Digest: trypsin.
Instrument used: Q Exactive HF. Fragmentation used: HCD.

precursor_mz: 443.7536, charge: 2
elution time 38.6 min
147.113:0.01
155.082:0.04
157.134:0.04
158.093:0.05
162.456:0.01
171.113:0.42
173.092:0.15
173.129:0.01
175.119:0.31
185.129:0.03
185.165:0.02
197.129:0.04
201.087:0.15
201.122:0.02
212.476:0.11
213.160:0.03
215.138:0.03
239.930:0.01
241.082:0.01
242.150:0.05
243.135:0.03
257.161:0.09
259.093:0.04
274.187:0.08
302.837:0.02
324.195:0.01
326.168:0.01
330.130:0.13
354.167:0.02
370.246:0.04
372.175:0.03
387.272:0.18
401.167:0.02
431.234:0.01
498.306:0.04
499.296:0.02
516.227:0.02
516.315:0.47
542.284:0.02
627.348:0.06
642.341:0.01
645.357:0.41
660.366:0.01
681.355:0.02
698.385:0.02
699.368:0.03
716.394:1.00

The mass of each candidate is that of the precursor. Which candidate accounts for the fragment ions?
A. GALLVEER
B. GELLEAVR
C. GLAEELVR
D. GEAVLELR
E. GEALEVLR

Answer: C
The counts of b and y ions that match are 3 for A, 3 for B, 8 for C, 1 for D and 3 for E.

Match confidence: 0.99
Peak labels:
157.134 → internal LA-CO
158.093 → y1-NH3
171.113 → b2
173.092 → internal AE-CO
175.119 → y1
185.129 → internal LA
185.165 → internal LV-CO
201.087 → internal AE
213.160 → internal LV
215.138 → internal EL-CO
241.082 → internal EE-H2O
242.150 → b3
243.135 → internal EL
257.161 → y2-NH3
259.093 → internal EE
274.187 → y2
330.130 → internal AEE
354.167 → internal EEL-H2O
370.246 → y3-NH3
372.175 → internal EEL
387.272 → y3
498.306 → y4-H2O
516.315 → y4
627.348 → y5-H2O
645.357 → y5
698.385 → y6-H2O
699.368 → y6-NH3
716.394 → y6